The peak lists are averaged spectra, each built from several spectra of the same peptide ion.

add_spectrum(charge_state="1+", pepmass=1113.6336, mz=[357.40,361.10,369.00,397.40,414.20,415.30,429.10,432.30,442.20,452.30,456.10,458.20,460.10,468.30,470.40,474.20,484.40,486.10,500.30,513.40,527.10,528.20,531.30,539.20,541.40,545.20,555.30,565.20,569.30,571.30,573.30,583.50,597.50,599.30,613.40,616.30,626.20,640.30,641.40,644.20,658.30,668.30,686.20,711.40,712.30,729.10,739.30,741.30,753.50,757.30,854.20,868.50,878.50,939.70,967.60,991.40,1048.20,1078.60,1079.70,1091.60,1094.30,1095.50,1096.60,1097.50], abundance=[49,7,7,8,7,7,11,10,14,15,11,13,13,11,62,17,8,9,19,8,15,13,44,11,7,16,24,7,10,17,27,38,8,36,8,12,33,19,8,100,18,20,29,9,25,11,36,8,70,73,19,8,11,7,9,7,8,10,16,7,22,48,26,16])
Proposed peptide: ACADAVILPLK
Certainty: 0.99
Other candidates: none
Modified residues: none
Intensity explained: 48%
Backbone bonds with an ion: 7 of 10
Source protein: Vitellogenin-1 (VTG1, P87498)
Protein positions: 1487-1497
Assignments:
m/z 357.40: y3
m/z 470.40: y4
m/z 583.50: y5
m/z 753.50: y7
m/z 868.50: y8
m/z 432.30: b5
m/z 531.30: b6
m/z 644.20: b7
m/z 757.30: b8
m/z 967.60: b10
m/z 452.30: y4-H2O
m/z 414.20: b5-H2O
m/z 626.20: b7-H2O
m/z 739.30: b8-H2O
m/z 616.30: a7
m/z 1095.50: parent-H2O

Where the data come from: In terms of species, the sample is from Gallus gallus. The technique used to fragment the peptides was CID. Fragment m/z values are accurate only to about 0.5.